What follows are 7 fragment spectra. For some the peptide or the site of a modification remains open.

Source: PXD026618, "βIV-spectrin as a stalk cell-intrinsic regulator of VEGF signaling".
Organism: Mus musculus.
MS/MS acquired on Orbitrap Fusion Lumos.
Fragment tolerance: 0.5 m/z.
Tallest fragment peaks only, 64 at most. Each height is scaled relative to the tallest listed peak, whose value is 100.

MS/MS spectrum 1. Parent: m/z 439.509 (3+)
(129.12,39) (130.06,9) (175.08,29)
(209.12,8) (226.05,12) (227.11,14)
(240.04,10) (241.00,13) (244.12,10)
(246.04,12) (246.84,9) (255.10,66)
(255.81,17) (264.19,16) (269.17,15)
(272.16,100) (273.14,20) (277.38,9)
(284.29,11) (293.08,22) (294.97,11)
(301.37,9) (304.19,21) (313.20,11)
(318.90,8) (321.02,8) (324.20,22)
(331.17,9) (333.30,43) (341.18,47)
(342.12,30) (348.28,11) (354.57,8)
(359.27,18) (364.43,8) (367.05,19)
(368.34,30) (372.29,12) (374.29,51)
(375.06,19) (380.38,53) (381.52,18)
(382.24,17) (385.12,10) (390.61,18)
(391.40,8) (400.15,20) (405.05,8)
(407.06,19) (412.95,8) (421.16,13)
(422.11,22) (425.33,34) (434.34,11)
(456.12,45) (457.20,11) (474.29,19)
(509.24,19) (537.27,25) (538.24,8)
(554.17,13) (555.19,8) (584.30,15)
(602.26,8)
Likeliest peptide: SRSS(ph)HKDS(ph)PR
Confidence: likely, 70%
Next best: SRS(ph)SHKDS(ph)PR (unlikely, 25%)
Too few site-determining ions to place the modification firmly.
What each peak is for the leading candidate:
(129.12,39)(unassigned) (130.06,9)(unassigned) (175.08,29)(y1)
(209.12,8)(unassigned) (226.05,12)(unassigned) (227.11,14)(unassigned)
(240.04,10)(unassigned) (241.00,13)(unassigned) (244.12,10)(b2)
(246.04,12)(unassigned) (246.84,9)(unassigned) (255.10,66)(unassigned)
(255.81,17)(unassigned) (264.19,16)(unassigned) (269.17,15)(unassigned)
(272.16,100)(y2) (273.14,20)(unassigned) (277.38,9)(unassigned)
(284.29,11)(unassigned) (293.08,22)(unassigned) (294.97,11)(unassigned)
(301.37,9)(unassigned) (304.19,21)(unassigned) (313.20,11)(b3-H2O)
(318.90,8)(unassigned) (321.02,8)(unassigned) (324.20,22)(unassigned)
(331.17,9)(b3) (333.30,43)(b6-H3PO4^2+) (341.18,47)(y3-H3PO4)
(342.12,30)(unassigned) (348.28,11)(unassigned) (354.57,8)(unassigned)
(359.27,18)(unassigned) (364.43,8)(unassigned) (367.05,19)(unassigned)
(368.34,30)(unassigned) (372.29,12)(unassigned) (374.29,51)(unassigned)
(375.06,19)(unassigned) (380.38,53)(unassigned) (381.52,18)(unassigned)
(382.24,17)(b6^2+) (385.12,10)(unassigned) (390.61,18)(unassigned)
(391.40,8)(unassigned) (400.15,20)(b4-H3PO4) (405.05,8)(unassigned)
(407.06,19)(precursor-H3PO4^3+) (412.95,8)(unassigned) (421.16,13)(unassigned)
(422.11,22)(unassigned) (425.33,34)(unassigned) (434.34,11)(unassigned)
(456.12,45)(y4-H3PO4) (457.20,11)(y4-H3PO4 iso1) (474.29,19)(unassigned)
(509.24,19)(unassigned) (537.27,25)(unassigned) (538.24,8)(unassigned)
(554.17,13)(y4) (555.19,8)(unassigned) (584.30,15)(unassigned)
(602.26,8)(unassigned)

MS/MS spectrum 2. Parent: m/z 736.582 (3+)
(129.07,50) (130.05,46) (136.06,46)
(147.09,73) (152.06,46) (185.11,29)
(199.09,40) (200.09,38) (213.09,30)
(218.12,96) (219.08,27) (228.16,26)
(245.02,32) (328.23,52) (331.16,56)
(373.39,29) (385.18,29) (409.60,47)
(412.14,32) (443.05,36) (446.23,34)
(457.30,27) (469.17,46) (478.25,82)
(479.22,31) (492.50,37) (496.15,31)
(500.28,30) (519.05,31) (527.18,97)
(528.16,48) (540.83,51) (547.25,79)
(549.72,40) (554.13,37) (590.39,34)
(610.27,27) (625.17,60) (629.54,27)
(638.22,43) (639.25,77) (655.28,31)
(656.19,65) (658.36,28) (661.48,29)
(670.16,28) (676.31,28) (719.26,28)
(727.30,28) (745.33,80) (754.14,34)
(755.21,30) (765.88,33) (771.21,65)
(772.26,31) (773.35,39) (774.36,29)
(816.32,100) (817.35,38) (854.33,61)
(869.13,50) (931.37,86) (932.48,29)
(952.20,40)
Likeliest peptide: GRES(ph)DEDT(ph)EDAS(ph)ETDLAK
Confidence: confident, 98%
What each peak is:
(129.07,50)(y1-H2O) (130.05,46)(unassigned) (136.06,46)(unassigned)
(147.09,73)(y1) (152.06,46)(unassigned) (185.11,29)(unassigned)
(199.09,40)(unassigned) (200.09,38)(unassigned) (213.09,30)(unassigned)
(218.12,96)(y2) (219.08,27)(unassigned) (228.16,26)(unassigned)
(245.02,32)(unassigned) (328.23,52)(unassigned) (331.16,56)(y3)
(373.39,29)(y7-H3PO4^2+) (385.18,29)(unassigned) (409.60,47)(unassigned)
(412.14,32)(b4-H3PO4) (443.05,36)(unassigned) (446.23,34)(y4)
(457.30,27)(unassigned) (469.17,46)(unassigned) (478.25,82)(unassigned)
(479.22,31)(unassigned) (492.50,37)(unassigned) (496.15,31)(unassigned)
(500.28,30)(unassigned) (519.05,31)(unassigned) (527.18,97)(b5-H3PO4)
(528.16,48)(unassigned) (540.83,51)(unassigned) (547.25,79)(y5)
(549.72,40)(unassigned) (554.13,37)(unassigned) (590.39,34)(b9^2+)
(610.27,27)(unassigned) (625.17,60)(b5) (629.54,27)(unassigned)
(638.22,43)(unassigned) (639.25,77)(unassigned) (655.28,31)(unassigned)
(656.19,65)(b6-H3PO4) (658.36,28)(y6-H2O) (661.48,29)(unassigned)
(670.16,28)(y11^2+) (676.31,28)(y6) (719.26,28)(unassigned)
(727.30,28)(unassigned) (745.33,80)(y7-H3PO4) (754.14,34)(b6)
(755.21,30)(unassigned) (765.88,33)(unassigned) (771.21,65)(b7-H3PO4)
(772.26,31)(b7-H3PO4 iso1) (773.35,39)(unassigned) (774.36,29)(unassigned)
(816.32,100)(unassigned) (817.35,38)(unassigned) (854.33,61)(unassigned)
(869.13,50)(unassigned) (931.37,86)(unassigned) (932.48,29)(unassigned)
(952.20,40)(unassigned)

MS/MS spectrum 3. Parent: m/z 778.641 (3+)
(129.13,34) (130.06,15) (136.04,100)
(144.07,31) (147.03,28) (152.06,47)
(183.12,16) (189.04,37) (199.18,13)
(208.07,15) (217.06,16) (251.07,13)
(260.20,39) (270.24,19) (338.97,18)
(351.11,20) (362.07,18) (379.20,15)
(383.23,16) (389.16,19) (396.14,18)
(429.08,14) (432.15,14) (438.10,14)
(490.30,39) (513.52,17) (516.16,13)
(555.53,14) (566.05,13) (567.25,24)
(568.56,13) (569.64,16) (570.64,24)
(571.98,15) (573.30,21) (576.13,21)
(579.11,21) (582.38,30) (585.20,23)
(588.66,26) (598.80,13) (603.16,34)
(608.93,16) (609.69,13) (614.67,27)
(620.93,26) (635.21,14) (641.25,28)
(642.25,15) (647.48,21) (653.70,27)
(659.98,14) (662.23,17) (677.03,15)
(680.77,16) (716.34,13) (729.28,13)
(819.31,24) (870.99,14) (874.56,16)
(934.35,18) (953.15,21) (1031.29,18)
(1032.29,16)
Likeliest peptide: DTYSDRSGS(ph)SS(ph)PDSEITELK
Confidence: unlikely, 15%
Next best: DTYSDRS(ph)GSSS(ph)PDSEITELK (unlikely, 15%); DTYS(ph)DRSGSSS(ph)PDSEITELK (unlikely, 15%); DTYSDRSGSS(ph)S(ph)PDSEITELK (unlikely, 10%)
Too few site-determining ions to place the modification firmly.
What each peak is for the leading candidate:
(129.13,34)(y1-H2O) (130.06,15)(unassigned) (136.04,100)(Y immonium)
(144.07,31)(unassigned) (147.03,28)(y1) (152.06,47)(unassigned)
(183.12,16)(unassigned) (189.04,37)(a2) (199.18,13)(unassigned)
(208.07,15)(unassigned) (217.06,16)(b2) (251.07,13)(unassigned)
(260.20,39)(y2) (270.24,19)(unassigned) (338.97,18)(unassigned)
(351.11,20)(unassigned) (362.07,18)(b3-H2O) (379.20,15)(unassigned)
(383.23,16)(unassigned) (389.16,19)(y3) (396.14,18)(unassigned)
(429.08,14)(unassigned) (432.15,14)(unassigned) (438.10,14)(unassigned)
(490.30,39)(y4) (513.52,17)(unassigned) (516.16,13)(unassigned)
(555.53,14)(unassigned) (566.05,13)(unassigned) (567.25,24)(unassigned)
(568.56,13)(b10^2+) (569.64,16)(unassigned) (570.64,24)(unassigned)
(571.98,15)(unassigned) (573.30,21)(unassigned) (576.13,21)(unassigned)
(579.11,21)(unassigned) (582.38,30)(unassigned) (585.20,23)(unassigned)
(588.66,26)(unassigned) (598.80,13)(unassigned) (603.16,34)(y5 or b11-H3PO4^2+)
(608.93,16)(unassigned) (609.69,13)(unassigned) (614.67,27)(unassigned)
(620.93,26)(unassigned) (635.21,14)(unassigned) (641.25,28)(unassigned)
(642.25,15)(unassigned) (647.48,21)(unassigned) (653.70,27)(unassigned)
(659.98,14)(unassigned) (662.23,17)(unassigned) (677.03,15)(unassigned)
(680.77,16)(unassigned) (716.34,13)(unassigned) (729.28,13)(unassigned)
(819.31,24)(y7) (870.99,14)(unassigned) (874.56,16)(unassigned)
(934.35,18)(y8 or y16^2+) (953.15,21)(unassigned) (1031.29,18)(y9 or b9-H2O)
(1032.29,16)(unassigned)

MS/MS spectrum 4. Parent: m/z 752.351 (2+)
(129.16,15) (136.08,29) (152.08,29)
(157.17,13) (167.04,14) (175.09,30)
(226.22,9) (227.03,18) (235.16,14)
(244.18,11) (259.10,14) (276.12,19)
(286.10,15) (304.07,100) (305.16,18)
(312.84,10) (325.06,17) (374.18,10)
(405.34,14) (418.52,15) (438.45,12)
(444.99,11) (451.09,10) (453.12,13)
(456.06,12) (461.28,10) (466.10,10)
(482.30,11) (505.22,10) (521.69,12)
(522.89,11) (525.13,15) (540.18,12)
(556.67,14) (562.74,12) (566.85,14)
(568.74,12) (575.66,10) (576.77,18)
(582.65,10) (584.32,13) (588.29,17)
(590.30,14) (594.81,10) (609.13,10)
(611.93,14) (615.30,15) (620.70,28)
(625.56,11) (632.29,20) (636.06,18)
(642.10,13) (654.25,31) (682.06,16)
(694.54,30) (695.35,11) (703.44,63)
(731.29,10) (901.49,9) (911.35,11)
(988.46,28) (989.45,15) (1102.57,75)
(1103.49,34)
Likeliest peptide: S(ph)PHNSGLVNLTER
Confidence: confident, 99%
What each peak is:
(129.16,15)(unassigned) (136.08,29)(unassigned) (152.08,29)(unassigned)
(157.17,13)(y1-H2O) (167.04,14)(b2-H3PO4) (175.09,30)(y1)
(226.22,9)(unassigned) (227.03,18)(unassigned) (235.16,14)(unassigned)
(244.18,11)(unassigned) (259.10,14)(unassigned) (276.12,19)(unassigned)
(286.10,15)(y2-H2O) (304.07,100)(b3-H3PO4 or y2) (305.16,18)(unassigned)
(312.84,10)(unassigned) (325.06,17)(unassigned) (374.18,10)(a3)
(405.34,14)(unassigned) (418.52,15)(unassigned) (438.45,12)(unassigned)
(444.99,11)(unassigned) (451.09,10)(unassigned) (453.12,13)(unassigned)
(456.06,12)(unassigned) (461.28,10)(unassigned) (466.10,10)(unassigned)
(482.30,11)(unassigned) (505.22,10)(b5-H3PO4) (521.69,12)(unassigned)
(522.89,11)(unassigned) (525.13,15)(unassigned) (540.18,12)(unassigned)
(556.67,14)(unassigned) (562.74,12)(unassigned) (566.85,14)(unassigned)
(568.74,12)(unassigned) (575.66,10)(unassigned) (576.77,18)(unassigned)
(582.65,10)(unassigned) (584.32,13)(unassigned) (588.29,17)(unassigned)
(590.30,14)(unassigned) (594.81,10)(unassigned) (609.13,10)(unassigned)
(611.93,14)(unassigned) (615.30,15)(y5-NH3) (620.70,28)(unassigned)
(625.56,11)(unassigned) (632.29,20)(y5) (636.06,18)(unassigned)
(642.10,13)(b6-H2O) (654.25,31)(unassigned) (682.06,16)(unassigned)
(694.54,30)(unassigned) (695.35,11)(unassigned) (703.44,63)(precursor-H3PO4^2+)
(731.29,10)(y6) (901.49,9)(y8) (911.35,11)(unassigned)
(988.46,28)(y9) (989.45,15)(y9 iso1) (1102.57,75)(y10)
(1103.49,34)(y10 iso1)

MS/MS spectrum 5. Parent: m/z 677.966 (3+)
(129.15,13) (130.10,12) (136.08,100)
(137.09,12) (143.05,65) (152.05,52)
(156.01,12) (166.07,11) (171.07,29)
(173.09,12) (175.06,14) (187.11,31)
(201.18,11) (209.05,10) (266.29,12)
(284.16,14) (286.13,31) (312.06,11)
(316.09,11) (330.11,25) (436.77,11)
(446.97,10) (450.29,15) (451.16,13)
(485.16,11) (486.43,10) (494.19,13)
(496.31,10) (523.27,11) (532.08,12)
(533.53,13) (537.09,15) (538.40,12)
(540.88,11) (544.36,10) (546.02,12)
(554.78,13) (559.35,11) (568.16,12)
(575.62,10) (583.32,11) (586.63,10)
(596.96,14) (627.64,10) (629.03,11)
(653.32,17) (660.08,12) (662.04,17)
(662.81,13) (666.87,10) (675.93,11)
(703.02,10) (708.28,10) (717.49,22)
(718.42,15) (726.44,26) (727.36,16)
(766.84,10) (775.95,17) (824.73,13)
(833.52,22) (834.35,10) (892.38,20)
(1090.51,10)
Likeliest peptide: GLDVES(ph)YES(ph)LERPLHK
Confidence: possible, 45%
Next best: GLDVES(ph)Y(ph)ESLERPLHK (possible, 40%); GLDVESY(ph)ES(ph)LERPLHK (unlikely, 10%)
Too few site-determining ions to place the modification firmly.
What each peak is for the leading candidate:
(129.15,13)(unassigned) (130.10,12)(unassigned) (136.08,100)(Y immonium)
(137.09,12)(unassigned) (143.05,65)(a2) (152.05,52)(unassigned)
(156.01,12)(unassigned) (166.07,11)(unassigned) (171.07,29)(b2)
(173.09,12)(unassigned) (175.06,14)(unassigned) (187.11,31)(unassigned)
(201.18,11)(unassigned) (209.05,10)(unassigned) (266.29,12)(unassigned)
(284.16,14)(y2) (286.13,31)(b3) (312.06,11)(unassigned)
(316.09,11)(unassigned) (330.11,25)(unassigned) (436.77,11)(unassigned)
(446.97,10)(y7^2+) (450.29,15)(unassigned) (451.16,13)(unassigned)
(485.16,11)(unassigned) (486.43,10)(unassigned) (494.19,13)(y4)
(496.31,10)(b5-H2O) (523.27,11)(unassigned) (532.08,12)(unassigned)
(533.53,13)(unassigned) (537.09,15)(unassigned) (538.40,12)(unassigned)
(540.88,11)(unassigned) (544.36,10)(unassigned) (546.02,12)(unassigned)
(554.78,13)(unassigned) (559.35,11)(unassigned) (568.16,12)(unassigned)
(575.62,10)(unassigned) (583.32,11)(b6-H3PO4 or y13^3+) (586.63,10)(unassigned)
(596.96,14)(unassigned) (627.64,10)(b10^2+ or y10-H3PO4^2+) (629.03,11)(unassigned)
(653.32,17)(unassigned) (660.08,12)(unassigned) (662.04,17)(unassigned)
(662.81,13)(unassigned) (666.87,10)(unassigned) (675.93,11)(unassigned)
(703.02,10)(unassigned) (708.28,10)(unassigned) (717.49,22)(unassigned)
(718.42,15)(unassigned) (726.44,26)(unassigned) (727.36,16)(unassigned)
(766.84,10)(unassigned) (775.95,17)(unassigned) (824.73,13)(unassigned)
(833.52,22)(unassigned) (834.35,10)(unassigned) (892.38,20)(y7)
(1090.51,10)(unassigned)

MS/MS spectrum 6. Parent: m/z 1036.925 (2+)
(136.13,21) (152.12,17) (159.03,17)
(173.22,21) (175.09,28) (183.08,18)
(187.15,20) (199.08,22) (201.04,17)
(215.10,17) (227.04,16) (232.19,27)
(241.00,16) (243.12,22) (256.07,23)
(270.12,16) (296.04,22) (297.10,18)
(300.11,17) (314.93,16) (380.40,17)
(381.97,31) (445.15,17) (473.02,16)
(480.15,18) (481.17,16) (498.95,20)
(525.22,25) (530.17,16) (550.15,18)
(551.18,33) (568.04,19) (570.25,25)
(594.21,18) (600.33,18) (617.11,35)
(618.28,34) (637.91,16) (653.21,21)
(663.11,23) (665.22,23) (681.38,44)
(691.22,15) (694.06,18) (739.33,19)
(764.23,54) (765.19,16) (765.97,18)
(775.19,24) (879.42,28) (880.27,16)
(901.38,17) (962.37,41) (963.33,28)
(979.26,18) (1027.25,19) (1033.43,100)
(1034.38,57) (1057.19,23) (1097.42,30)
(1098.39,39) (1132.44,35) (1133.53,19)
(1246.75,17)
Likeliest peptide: SVS(ph)ENS(ph)LVAM(ox)DFSGQIGR
Confidence: likely, 80%
Next best: S(ph)VSENS(ph)LVAM(ox)DFSGQIGR (unlikely, 20%)
Too few site-determining ions to place the modification firmly.
What each peak is for the leading candidate:
(136.13,21)(unassigned) (152.12,17)(unassigned) (159.03,17)(a2)
(173.22,21)(unassigned) (175.09,28)(y1) (183.08,18)(unassigned)
(187.15,20)(b2) (199.08,22)(unassigned) (201.04,17)(unassigned)
(215.10,17)(y2-NH3) (227.04,16)(unassigned) (232.19,27)(y2)
(241.00,16)(unassigned) (243.12,22)(unassigned) (256.07,23)(b3-H3PO4)
(270.12,16)(unassigned) (296.04,22)(unassigned) (297.10,18)(unassigned)
(300.11,17)(unassigned) (314.93,16)(unassigned) (380.40,17)(unassigned)
(381.97,31)(unassigned) (445.15,17)(unassigned) (473.02,16)(y4)
(480.15,18)(unassigned) (481.17,16)(unassigned) (498.95,20)(unassigned)
(525.22,25)(unassigned) (530.17,16)(y5) (550.15,18)(unassigned)
(551.18,33)(unassigned) (568.04,19)(unassigned) (570.25,25)(unassigned)
(594.21,18)(unassigned) (600.33,18)(y6-NH3) (617.11,35)(y6)
(618.28,34)(unassigned) (637.91,16)(unassigned) (653.21,21)(unassigned)
(663.11,23)(unassigned) (665.22,23)(unassigned) (681.38,44)(unassigned)
(691.22,15)(unassigned) (694.06,18)(unassigned) (739.33,19)(unassigned)
(764.23,54)(b6 or y7) (765.19,16)(unassigned) (765.97,18)(unassigned)
(775.19,24)(unassigned) (879.42,28)(y8) (880.27,16)(y8 iso1)
(901.38,17)(unassigned) (962.37,41)(unassigned) (963.33,28)(unassigned)
(979.26,18)(unassigned) (1027.25,19)(unassigned) (1033.43,100)(unassigned)
(1034.38,57)(unassigned) (1057.19,23)(unassigned) (1097.42,30)(y10)
(1098.39,39)(unassigned) (1132.44,35)(unassigned) (1133.53,19)(unassigned)
(1246.75,17)(unassigned)

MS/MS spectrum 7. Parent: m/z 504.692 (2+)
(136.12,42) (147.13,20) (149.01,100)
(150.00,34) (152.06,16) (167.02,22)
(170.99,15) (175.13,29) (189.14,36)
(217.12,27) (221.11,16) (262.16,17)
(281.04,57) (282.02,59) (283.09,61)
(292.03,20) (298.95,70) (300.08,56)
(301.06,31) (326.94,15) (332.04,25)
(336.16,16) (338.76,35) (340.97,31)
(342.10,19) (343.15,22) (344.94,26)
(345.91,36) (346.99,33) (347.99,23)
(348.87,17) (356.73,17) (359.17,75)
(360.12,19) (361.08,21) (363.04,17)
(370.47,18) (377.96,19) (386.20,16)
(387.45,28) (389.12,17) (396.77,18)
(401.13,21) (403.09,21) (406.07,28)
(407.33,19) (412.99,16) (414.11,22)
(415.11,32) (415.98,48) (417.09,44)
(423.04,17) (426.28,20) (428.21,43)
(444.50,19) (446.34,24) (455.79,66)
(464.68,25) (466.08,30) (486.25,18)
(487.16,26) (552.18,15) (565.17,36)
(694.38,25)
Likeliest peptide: SEEHS(ph)PSR
Confidence: confident, 99%
What each peak is:
(136.12,42)(unassigned) (147.13,20)(unassigned) (149.01,100)(unassigned)
(150.00,34)(unassigned) (152.06,16)(unassigned) (167.02,22)(unassigned)
(170.99,15)(unassigned) (175.13,29)(y1) (189.14,36)(a2)
(217.12,27)(b2) (221.11,16)(unassigned) (262.16,17)(y2)
(281.04,57)(unassigned) (282.02,59)(unassigned) (283.09,61)(unassigned)
(292.03,20)(unassigned) (298.95,70)(unassigned) (300.08,56)(unassigned)
(301.06,31)(unassigned) (326.94,15)(unassigned) (332.04,25)(unassigned)
(336.16,16)(unassigned) (338.76,35)(unassigned) (340.97,31)(unassigned)
(342.10,19)(unassigned) (343.15,22)(unassigned) (344.94,26)(unassigned)
(345.91,36)(b3) (346.99,33)(unassigned) (347.99,23)(unassigned)
(348.87,17)(unassigned) (356.73,17)(unassigned) (359.17,75)(y3)
(360.12,19)(y3 iso1) (361.08,21)(unassigned) (363.04,17)(unassigned)
(370.47,18)(unassigned) (377.96,19)(unassigned) (386.20,16)(unassigned)
(387.45,28)(unassigned) (389.12,17)(unassigned) (396.77,18)(y6^2+)
(401.13,21)(unassigned) (403.09,21)(unassigned) (406.07,28)(unassigned)
(407.33,19)(unassigned) (412.99,16)(unassigned) (414.11,22)(unassigned)
(415.11,32)(unassigned) (415.98,48)(unassigned) (417.09,44)(unassigned)
(423.04,17)(unassigned) (426.28,20)(unassigned) (428.21,43)(y4-H3PO4)
(444.50,19)(unassigned) (446.34,24)(unassigned) (455.79,66)(precursor-H3PO4^2+)
(464.68,25)(unassigned) (466.08,30)(unassigned) (486.25,18)(unassigned)
(487.16,26)(unassigned) (552.18,15)(b5-H3PO4) (565.17,36)(y5-H3PO4)
(694.38,25)(y6-H3PO4)